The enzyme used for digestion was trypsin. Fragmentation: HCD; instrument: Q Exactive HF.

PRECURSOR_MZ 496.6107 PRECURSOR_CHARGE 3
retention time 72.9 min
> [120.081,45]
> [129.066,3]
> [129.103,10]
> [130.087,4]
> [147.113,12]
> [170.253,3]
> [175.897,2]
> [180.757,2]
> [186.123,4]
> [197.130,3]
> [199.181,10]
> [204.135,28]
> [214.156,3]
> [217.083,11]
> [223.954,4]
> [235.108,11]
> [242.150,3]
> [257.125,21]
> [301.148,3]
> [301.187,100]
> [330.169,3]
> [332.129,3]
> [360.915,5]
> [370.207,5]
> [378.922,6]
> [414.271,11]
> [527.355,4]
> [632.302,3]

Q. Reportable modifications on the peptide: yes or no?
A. No.

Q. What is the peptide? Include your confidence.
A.
- GAQLIDFSELIPGK: secure, 99%

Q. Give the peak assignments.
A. 301.19: y3, 120.08: immonium F, 204.14: y2, 257.13: b3, 147.11: y1, 414.27: y4, 235.11: internal FS, 217.08: internal SE, 129.10: y1-H2O, 370.21: b4, 186.12: y2-H2O, 130.09: y1-NH3, 527.36: y5, 214.16: internal QL-CO, 129.07: b2, 242.15: internal QL

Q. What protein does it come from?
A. arginine--tRNA ligase (SMACR_08028, A0A8S8ZRE2), residues 435 to 448.